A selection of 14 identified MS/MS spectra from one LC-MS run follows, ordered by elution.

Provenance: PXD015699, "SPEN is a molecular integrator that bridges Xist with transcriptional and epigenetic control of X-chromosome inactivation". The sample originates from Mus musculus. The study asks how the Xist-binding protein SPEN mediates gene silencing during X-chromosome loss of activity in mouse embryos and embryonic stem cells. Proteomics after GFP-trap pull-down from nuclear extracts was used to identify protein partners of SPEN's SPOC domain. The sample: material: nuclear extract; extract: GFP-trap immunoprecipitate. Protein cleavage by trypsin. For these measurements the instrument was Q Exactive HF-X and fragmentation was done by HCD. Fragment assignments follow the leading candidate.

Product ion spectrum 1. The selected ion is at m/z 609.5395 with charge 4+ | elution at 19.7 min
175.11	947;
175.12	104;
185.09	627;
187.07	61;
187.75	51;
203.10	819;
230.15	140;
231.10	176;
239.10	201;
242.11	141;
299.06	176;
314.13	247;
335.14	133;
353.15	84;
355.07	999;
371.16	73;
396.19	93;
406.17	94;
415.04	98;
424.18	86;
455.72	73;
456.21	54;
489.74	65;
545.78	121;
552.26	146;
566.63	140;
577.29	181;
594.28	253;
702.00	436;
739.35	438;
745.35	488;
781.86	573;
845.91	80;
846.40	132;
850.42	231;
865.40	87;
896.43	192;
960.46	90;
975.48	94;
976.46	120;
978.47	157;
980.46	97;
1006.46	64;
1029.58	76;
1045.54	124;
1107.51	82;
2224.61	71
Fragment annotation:
- y7, 850.42
- y8, 978.47
- y8++, 489.74
- y9, 1107.51
- y13++, 781.86
- y14++, 845.91
- y15++, 896.43
- y17++, 975.48
- y19+++, 702.00
- b2, 203.10
- y8-H2O, 960.46
- b2-H2O, 185.09
- b3-H2O, 314.13
- b4-H2O, 371.16
- a2, 175.11
- internal EG, 187.07
- internal TK, 230.15
- internal TE, 231.10
- internal GPS, 242.11
- internal KPDD, 456.21
Proposed peptide: TTEGPSATKPDDKEQSKEMNNK
Confidence: highly likely
Alternative assignments: -

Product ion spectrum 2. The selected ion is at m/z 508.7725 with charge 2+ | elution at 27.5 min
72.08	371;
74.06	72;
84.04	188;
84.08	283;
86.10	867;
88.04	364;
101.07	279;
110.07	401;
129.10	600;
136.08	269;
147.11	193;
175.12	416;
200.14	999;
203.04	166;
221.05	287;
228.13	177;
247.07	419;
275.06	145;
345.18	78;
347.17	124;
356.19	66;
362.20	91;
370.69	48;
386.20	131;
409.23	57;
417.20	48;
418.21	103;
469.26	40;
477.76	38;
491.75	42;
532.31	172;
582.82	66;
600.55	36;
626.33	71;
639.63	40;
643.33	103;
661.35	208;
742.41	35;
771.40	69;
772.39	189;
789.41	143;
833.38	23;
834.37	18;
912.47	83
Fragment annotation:
- y1, 147.11
- y3, 362.20
- y5, 532.31
- y6, 661.35
- y7, 789.41
- b2, 228.13
- b3, 356.19
- y1-H2O, 129.10
- y3-NH3, 345.18
- y7-H2O, 771.40
- y7-NH3, 772.39
- y7-H2O++, 386.20
- a2, 200.14
- Imm-E-H2O, 84.04
- Imm-K-NH3, 84.08
- Imm-L/I, 86.10
- Imm-Q, 101.07
Proposed peptide: NLQEGLQSK
Confidence: almost certain
Alternative assignments: -

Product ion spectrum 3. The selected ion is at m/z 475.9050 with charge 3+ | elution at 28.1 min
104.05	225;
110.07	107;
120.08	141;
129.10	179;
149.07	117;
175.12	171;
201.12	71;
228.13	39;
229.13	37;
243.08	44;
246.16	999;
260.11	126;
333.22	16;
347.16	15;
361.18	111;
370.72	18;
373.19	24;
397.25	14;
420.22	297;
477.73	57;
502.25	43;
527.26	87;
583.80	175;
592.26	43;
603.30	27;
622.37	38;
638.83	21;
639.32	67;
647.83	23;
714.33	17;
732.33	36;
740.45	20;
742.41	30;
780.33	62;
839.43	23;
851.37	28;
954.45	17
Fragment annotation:
- y10, 839.43
- y10++, 420.22
- y11, 954.45
- y11++, 477.73
- y12++, 527.26
- y13++, 583.80
- y14++, 647.83
- b2, 260.11
- b3, 373.19
- y1-H2O, 129.10
- y14-H2O++, 638.83
- y14-NH3++, 639.32
- b2-NH3, 243.08
- Imm-M, 104.05
- Imm-H, 110.07
Proposed peptide: MQLVDHRGGGGGGGK
Confidence: highly likely
Alternative assignments: -

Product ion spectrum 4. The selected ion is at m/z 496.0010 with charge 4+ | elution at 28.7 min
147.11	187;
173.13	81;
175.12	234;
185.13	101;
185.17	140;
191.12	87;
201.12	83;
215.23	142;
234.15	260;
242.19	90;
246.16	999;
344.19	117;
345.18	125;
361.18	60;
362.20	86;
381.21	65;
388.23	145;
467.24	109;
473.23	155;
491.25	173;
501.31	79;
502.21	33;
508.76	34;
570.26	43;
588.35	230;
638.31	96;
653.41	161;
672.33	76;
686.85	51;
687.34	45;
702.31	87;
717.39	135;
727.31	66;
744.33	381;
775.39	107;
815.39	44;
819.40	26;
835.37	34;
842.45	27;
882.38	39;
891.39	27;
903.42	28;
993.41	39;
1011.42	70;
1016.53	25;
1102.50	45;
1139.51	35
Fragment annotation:
- y1, 147.11
- y2, 234.15
- y3, 362.20
- y4, 491.25
- y5, 638.31
- y7, 882.38
- y8, 1011.42
- y9, 1139.51
- y9++, 570.26
- b2, 242.19
- b12++, 672.33
- y3-H2O, 344.19
- y3-NH3, 345.18
- y4-H2O, 473.23
- y8-H2O, 993.41
- internal KEED, 502.21
Proposed peptide: LKSQSGQIKEEDFEQSK
Confidence: almost certain
Alternative assignments: -

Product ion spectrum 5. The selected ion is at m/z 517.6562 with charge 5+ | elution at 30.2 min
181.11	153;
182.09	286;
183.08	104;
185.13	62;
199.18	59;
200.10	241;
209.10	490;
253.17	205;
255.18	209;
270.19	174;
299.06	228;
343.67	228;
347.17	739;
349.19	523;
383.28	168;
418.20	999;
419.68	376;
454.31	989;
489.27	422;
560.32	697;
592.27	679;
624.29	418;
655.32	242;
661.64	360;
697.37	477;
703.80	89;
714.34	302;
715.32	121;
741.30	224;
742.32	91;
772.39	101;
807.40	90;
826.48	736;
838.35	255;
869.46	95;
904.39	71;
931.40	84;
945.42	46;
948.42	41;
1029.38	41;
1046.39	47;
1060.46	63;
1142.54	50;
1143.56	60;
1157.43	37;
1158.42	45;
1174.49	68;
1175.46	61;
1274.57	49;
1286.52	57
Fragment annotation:
- y5, 560.32
- y6, 697.37
- y6++, 349.19
- y16+++, 624.29
- b2, 270.19
- b3, 383.28
- b4, 454.31
- b2-NH3, 253.17
Proposed peptide: LRIAMENDDGRTEEEKHSAVQR
Confidence: highly likely
Alternative assignments: -

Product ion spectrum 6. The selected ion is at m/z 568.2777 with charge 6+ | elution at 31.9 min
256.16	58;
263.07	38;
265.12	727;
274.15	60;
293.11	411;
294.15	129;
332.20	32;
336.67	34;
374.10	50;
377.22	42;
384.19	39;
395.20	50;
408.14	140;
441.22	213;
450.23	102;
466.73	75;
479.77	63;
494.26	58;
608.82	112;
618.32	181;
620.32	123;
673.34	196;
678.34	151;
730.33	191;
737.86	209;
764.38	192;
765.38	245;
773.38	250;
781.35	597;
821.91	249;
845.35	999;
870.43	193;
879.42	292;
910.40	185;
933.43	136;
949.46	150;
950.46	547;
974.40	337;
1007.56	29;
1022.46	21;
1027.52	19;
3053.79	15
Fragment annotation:
- y8++, 479.77
- y10++, 608.82
- y11++, 673.34
- y12++, 737.86
- y13++, 773.38
- y14++, 821.91
- y15++, 870.43
- y25+++, 879.42
- y13-H2O++, 764.38
Proposed peptide: AEGSLHSSPAGPSSSKGQPPAEEEEGERALREK
Confidence: highly likely
Alternative assignments: -
Probable co-eluting peptide: YEDM[Oxidation]AAFM[Oxidation]K (2+), giving b2 293.11, y2 294.15, b3 408.14, y3 441.22, y6 730.33, y7 845.35, y8 974.40

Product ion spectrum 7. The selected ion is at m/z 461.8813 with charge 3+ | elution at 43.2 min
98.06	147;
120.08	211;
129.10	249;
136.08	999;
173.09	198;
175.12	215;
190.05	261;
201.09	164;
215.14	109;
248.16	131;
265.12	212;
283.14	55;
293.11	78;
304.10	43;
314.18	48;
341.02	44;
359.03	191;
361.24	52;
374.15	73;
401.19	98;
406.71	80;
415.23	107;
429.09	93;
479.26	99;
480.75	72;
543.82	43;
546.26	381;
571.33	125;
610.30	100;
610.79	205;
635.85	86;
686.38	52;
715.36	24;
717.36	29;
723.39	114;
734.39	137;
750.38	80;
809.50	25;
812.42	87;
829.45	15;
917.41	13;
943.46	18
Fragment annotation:
- y1, 175.12
- y6, 829.45
- y6++, 415.23
- y7++, 480.75
- y8++, 546.26
- y9++, 610.79
- b2, 293.11
- y5-NH3, 715.36
- y6-NH3, 812.42
- y6-NH3++, 406.71
- y7-NH3, 943.46
- a2, 265.12
- Imm-Y, 136.08
Proposed peptide: YEMMPNRTWR
Confidence: almost certain
Alternative assignments: -

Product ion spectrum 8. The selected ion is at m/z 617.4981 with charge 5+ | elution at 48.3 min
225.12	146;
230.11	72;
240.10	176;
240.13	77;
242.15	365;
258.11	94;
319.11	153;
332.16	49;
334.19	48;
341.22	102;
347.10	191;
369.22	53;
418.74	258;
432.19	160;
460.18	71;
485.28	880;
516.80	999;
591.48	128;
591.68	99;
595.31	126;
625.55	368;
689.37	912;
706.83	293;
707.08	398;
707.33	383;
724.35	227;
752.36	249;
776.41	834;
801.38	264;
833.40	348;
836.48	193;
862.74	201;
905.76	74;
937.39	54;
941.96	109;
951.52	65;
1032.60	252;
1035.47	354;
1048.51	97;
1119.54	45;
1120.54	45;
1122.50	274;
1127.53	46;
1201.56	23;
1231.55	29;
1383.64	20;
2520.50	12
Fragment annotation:
- y5, 595.31
- y6, 724.35
- y8, 951.52
- y17++, 941.96
- y20++, 1127.53
- y22+++, 833.40
- b2, 242.15
- b10, 1201.56
- y6-NH3, 707.33
- b2-NH3, 225.12
- b20-NH3++, 1122.50
- internal SPF, 332.16
Proposed peptide: LQQESPFSFHGNKAEDTSEKVEFTAEK
Confidence: highly likely
Alternative assignments: -

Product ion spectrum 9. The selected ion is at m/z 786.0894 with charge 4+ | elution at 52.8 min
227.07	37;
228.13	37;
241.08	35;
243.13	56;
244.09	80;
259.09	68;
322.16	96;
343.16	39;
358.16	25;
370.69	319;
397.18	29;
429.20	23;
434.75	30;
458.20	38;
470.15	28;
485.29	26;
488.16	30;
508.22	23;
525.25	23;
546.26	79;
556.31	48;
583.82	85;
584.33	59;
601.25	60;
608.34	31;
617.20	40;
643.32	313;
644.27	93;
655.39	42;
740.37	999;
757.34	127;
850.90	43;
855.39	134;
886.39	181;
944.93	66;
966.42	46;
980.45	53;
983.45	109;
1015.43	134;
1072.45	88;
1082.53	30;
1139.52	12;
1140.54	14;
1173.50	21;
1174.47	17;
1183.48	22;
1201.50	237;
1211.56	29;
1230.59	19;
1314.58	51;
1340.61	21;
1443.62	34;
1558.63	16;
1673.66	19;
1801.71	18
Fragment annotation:
- y5, 546.26
- y6, 643.32
- y6++, 322.16
- y7, 740.37
- y7++, 370.69
- y8, 855.39
- y9, 983.45
- y10, 1082.53
- y11, 1211.56
- y12, 1340.61
- b4, 458.20
- b6, 644.27
- b7, 757.34
- b8, 886.39
- b9, 1015.43
- b9++, 508.22
- b10, 1072.45
- b11, 1201.50
- b11++, 601.25
- b12, 1314.58
- b13, 1443.62
- b15, 1673.66
- y9-NH3, 966.42
- b11-H2O, 1183.48
- a11, 1173.50
- internal VQ, 228.13
- internal EE-H2O, 241.08
- internal EL, 243.13
- internal QD, 244.09
- internal EE, 259.09
- internal VQD, 343.16
- internal LED, 358.16
- internal GELE, 429.20
Proposed peptide: GREDGELEEGELEDDGAEEVQDPPGGQER
Confidence: almost certain
Alternative assignments: -

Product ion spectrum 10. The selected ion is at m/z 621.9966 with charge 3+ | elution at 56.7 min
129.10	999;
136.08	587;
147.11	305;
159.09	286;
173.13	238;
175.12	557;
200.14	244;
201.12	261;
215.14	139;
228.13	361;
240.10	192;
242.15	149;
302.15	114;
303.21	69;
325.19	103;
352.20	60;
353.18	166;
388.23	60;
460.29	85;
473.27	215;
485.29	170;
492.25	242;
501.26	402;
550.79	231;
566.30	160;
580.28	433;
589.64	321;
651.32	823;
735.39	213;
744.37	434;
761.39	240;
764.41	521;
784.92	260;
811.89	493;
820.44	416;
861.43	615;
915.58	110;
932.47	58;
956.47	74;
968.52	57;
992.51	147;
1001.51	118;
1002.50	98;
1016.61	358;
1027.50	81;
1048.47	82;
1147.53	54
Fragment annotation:
- y1, 175.12
- y5, 580.28
- y6, 651.32
- y7, 764.41
- y9, 992.51
- b6, 744.37
- b8, 1001.51
- b8++, 501.26
- b9++, 550.79
- b8-H2O++, 492.25
Proposed peptide: VDREMLKEVIASGNFR
Confidence: highly likely
Alternative assignments: -

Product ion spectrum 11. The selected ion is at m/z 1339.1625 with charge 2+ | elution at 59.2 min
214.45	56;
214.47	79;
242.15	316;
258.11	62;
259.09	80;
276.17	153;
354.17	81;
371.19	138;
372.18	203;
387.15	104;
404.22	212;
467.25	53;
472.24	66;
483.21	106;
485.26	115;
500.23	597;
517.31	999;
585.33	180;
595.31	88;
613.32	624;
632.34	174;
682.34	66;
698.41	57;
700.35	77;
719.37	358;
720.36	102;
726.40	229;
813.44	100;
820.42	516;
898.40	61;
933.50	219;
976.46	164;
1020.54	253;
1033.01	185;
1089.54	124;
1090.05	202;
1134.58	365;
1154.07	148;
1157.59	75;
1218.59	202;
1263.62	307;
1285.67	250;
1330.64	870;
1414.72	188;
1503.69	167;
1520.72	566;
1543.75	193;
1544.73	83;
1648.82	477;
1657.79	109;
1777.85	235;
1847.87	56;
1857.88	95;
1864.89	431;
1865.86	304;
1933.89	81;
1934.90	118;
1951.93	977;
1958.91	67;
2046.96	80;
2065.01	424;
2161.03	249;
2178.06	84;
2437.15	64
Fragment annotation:
- y2, 276.17
- y3, 404.22
- y4, 517.31
- y5, 632.34
- y6, 719.37
- y7, 820.42
- y8, 933.50
- y9, 1020.54
- y10, 1134.58
- y11, 1263.62
- y13, 1520.72
- y14, 1648.82
- y15, 1777.85
- y16, 1864.89
- y17, 1951.93
- y17++, 976.46
- y18, 2065.01
- y18++, 1033.01
- y19, 2178.06
- y19++, 1089.54
- y20++, 1154.07
- y21++, 1218.59
- b2, 242.15
- b3, 371.19
- b4, 500.23
- b5, 613.32
- b6, 726.40
- b7, 813.44
- b11, 1285.67
- b12, 1414.72
- b13, 1543.75
- b14, 1657.79
- b16, 1857.88
- b19, 2161.03
- y13-NH3, 1503.69
- y16-NH3, 1847.87
- y17-H2O, 1933.89
- y17-NH3, 1934.90
- b3-NH3, 354.17
- b4-NH3, 483.21
- b5-H2O, 595.31
- a4, 472.24
- a5, 585.33
- a6, 698.41
- precursor-NH3++, 1330.64
- internal QE, 258.11
- internal EE, 259.09
- internal EEI, 372.18
- internal QEE, 387.15
- internal EEII, 485.26
- y19++ isotope, 1090.05
Proposed peptide: LQEEIISSEKQEENSLTSDLQTR
Confidence: almost certain
Alternative assignments: -

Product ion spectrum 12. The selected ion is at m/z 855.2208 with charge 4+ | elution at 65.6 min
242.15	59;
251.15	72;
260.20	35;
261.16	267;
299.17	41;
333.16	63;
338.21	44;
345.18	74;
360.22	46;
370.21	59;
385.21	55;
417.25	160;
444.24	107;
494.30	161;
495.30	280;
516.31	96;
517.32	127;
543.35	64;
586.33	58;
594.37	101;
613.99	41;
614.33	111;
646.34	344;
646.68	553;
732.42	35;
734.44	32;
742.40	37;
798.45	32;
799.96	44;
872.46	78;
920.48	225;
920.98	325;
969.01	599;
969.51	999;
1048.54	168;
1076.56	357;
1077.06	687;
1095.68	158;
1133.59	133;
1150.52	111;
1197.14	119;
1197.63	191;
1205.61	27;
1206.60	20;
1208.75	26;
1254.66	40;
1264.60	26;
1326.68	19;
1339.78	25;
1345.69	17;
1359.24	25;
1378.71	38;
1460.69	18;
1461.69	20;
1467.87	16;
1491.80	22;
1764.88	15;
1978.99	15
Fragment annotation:
- y2, 260.20
- y9++, 517.32
- y12, 1378.71
- y13, 1491.80
- y22++, 1197.14
- b3, 345.18
- b4, 444.24
- b14++, 799.96
- b21-H2O++, 1133.59
Proposed peptide: SKEVPVKEKPSFELSGALLEDTNTFRGVVIK
Confidence: highly likely
Alternative assignments: -

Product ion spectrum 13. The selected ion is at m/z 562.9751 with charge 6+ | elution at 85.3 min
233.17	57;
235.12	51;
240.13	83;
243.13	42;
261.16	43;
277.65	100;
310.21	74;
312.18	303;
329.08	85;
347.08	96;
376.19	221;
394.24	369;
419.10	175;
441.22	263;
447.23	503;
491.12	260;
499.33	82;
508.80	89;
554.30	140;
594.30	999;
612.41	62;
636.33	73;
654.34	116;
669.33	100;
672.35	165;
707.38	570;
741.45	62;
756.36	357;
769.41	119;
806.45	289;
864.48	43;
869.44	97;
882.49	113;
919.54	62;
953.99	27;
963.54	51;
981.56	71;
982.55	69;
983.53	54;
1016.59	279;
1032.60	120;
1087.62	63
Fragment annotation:
- y2, 312.18
- y3, 441.22
- y4, 554.30
- y4++, 277.65
- y5, 669.33
- y6, 756.36
- y7, 869.44
- y8, 982.55
- b5, 499.33
- b6, 612.41
- b7, 741.45
Proposed peptide: KGLSIIEKAEGDLIHQSQSLKDLISDLEHR
Confidence: highly likely
Alternative assignments: -

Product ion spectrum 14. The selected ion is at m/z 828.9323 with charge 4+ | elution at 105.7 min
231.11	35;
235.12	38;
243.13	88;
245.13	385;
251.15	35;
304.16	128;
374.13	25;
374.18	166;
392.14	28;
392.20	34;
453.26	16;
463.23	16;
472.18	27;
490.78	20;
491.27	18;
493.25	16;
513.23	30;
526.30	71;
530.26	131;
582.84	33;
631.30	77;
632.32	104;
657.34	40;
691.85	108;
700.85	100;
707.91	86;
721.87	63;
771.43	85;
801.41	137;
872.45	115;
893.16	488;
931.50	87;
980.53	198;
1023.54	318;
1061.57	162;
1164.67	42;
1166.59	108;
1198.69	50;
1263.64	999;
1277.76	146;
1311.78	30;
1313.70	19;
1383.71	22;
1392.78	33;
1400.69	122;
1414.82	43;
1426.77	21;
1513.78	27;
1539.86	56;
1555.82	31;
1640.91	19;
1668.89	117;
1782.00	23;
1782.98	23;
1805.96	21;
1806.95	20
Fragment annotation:
- y2, 304.16
- y4, 530.26
- y5, 631.30
- y7, 801.41
- y8, 872.45
- y10, 1166.59
- y11, 1263.64
- y11++, 632.32
- y12, 1400.69
- y12++, 700.85
- y13, 1513.78
- y24+++, 893.16
- y25+++, 931.50
- y26+++, 980.53
- y27+++, 1023.54
- b2, 245.13
- b3, 374.18
- y4-NH3, 513.23
- y7-H2O++, 392.20
- y12-H2O++, 691.85
- b25-NH3++, 1383.71
- internal HP, 235.12
- internal LE, 243.13
- internal LH, 251.15
- internal EFD-H2O, 374.13
- internal EFD, 392.14
- internal PAQR, 453.26
Proposed peptide: MLEFDPAQRITLAEALLHPFFAGLTPEER
Confidence: highly likely
Alternative assignments: -